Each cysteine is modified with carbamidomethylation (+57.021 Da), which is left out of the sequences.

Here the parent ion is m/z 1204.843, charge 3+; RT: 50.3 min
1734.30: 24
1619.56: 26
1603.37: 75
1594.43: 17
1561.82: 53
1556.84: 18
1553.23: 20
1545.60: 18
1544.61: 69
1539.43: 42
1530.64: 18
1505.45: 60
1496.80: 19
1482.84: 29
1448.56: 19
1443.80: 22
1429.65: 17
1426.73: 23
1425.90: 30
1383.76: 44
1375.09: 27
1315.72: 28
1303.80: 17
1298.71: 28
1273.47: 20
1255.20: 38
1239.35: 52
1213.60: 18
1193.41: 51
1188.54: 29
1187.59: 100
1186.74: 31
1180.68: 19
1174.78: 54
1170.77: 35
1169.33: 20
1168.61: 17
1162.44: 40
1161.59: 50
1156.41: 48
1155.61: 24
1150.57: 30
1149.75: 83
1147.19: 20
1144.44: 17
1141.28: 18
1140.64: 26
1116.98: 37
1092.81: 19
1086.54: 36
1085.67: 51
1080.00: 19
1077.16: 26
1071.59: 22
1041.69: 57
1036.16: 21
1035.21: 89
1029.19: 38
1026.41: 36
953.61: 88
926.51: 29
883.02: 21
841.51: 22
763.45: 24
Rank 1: SCQDINECEHRN[+0.9840]HTCNLQQTCYNLQGGFK [fair] or SCQDINECEHRNHTCN[+0.9840]LQQTCYNLQGGFK [speculative] or SCQDINECEHR[+0.9840]NHTCNLQQTCYNLQGGFK [speculative]
Fragment matches (first sequence):
1734.30: 24 = n/a
1619.56: 26 = y26++
1603.37: 75 = b25++
1594.43: 17 = n/a
1561.82: 53 = y25++
1556.84: 18 = y13
1553.23: 20 = n/a
1545.60: 18 = b12 isotope
1544.61: 69 = b12
1539.43: 42 = b24++
1530.64: 18 = n/a
1505.45: 60 = y24++
1496.80: 19 = n/a
1482.84: 29 = b23++
1448.56: 19 = y23++
1443.80: 22 = y12
1429.65: 17 = b11
1426.73: 23 = n/a
1425.90: 30 = b22++
1383.76: 44 = y22++
1375.09: 27 = n/a
1315.72: 28 = y11
1303.80: 17 = y21++
1298.71: 28 = n/a
1273.47: 20 = b10
1255.20: 38 = n/a
1239.35: 52 = y20++
1213.60: 18 = b19++
1193.41: 51 = n/a
1188.54: 29 = y10 isotope
1187.59: 100 = y10
1186.74: 31 = n/a
1180.68: 19 = n/a
1174.78: 54 = n/a
1170.77: 35 = y19++
1169.33: 20 = n/a
1168.61: 17 = n/a
1162.44: 40 = n/a
1161.59: 50 = n/a
1156.41: 48 = b28+++
1155.61: 24 = n/a
1150.57: 30 = n/a
1149.75: 83 = b18++
1147.19: 20 = n/a
1144.44: 17 = n/a
1141.28: 18 = n/a
1140.64: 26 = b18-H2O++
1116.98: 37 = n/a
1092.81: 19 = y18++
1086.54: 36 = n/a
1085.67: 51 = b17++
1080.00: 19 = y26+++
1077.16: 26 = n/a
1071.59: 22 = n/a
1041.69: 57 = y25+++
1036.16: 21 = n/a
1035.21: 89 = y17++
1029.19: 38 = b16++
1026.41: 36 = n/a
953.61: 88 = n/a
926.51: 29 = y8
883.02: 21 = b14-H2O++
841.51: 22 = b13++
763.45: 24 = y7

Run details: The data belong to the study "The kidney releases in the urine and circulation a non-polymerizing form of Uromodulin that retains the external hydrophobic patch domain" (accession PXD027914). Sample source (organism): Homo sapiens. Sample conditions: method: Orbitrap Fusion Lumos, trypsin digest, CID. The digesting enzyme was trypsin. Fragmented by CID. Fragment m/z values are accurate only to about 0.5.